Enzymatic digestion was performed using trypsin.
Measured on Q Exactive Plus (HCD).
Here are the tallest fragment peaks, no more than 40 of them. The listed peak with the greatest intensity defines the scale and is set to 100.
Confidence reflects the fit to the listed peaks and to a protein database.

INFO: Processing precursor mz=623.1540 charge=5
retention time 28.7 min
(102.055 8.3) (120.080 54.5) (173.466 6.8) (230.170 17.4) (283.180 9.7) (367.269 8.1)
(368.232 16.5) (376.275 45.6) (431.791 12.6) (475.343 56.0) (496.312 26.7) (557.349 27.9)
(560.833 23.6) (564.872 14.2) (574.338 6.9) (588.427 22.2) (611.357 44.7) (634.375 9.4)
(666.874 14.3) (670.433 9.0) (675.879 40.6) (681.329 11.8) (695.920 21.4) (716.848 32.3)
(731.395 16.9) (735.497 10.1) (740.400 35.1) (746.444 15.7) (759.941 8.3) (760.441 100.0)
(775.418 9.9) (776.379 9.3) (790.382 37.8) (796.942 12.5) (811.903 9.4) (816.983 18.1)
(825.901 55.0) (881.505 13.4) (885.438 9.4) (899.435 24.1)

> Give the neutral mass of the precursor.
Taking the proton mass 1.00728 off the m/z and then multiplying by 5 gives 3110.734 Da.

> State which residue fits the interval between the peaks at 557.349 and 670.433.
For a gap of 113.084, the match is leucine or isoleucine (L/I), with residue mass 113.084.

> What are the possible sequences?
[TMT6plex]-LVDITK[TMT6plex]DFEIEETEEEK[TMT6plex]K[TMT6plex], probability 99%

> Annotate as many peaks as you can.
102.06  Imm-E
120.08  Imm-F
230.17  intact tag
367.27  y2++
376.28  y1
431.79  y3++
496.31  y4++
557.35  b3
560.83  y5++
564.87  b6++
574.34  internal-TK[TMT6plex]D
611.36  y6++
666.87  y7-H2O++
670.43  b4
675.88  y7++
695.92  b8++
731.40  y8-H2O++
740.40  y8++
760.44  b9++
796.94  y9++
816.98  b10++
881.51  b11++

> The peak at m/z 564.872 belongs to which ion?
m/z 564.872 corresponds to b6++, i.e. the first 6 residues (LVDITK), charge 2+.

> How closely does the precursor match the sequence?
The computed m/z is 623.1555; the error is therefore -2.4 ppm.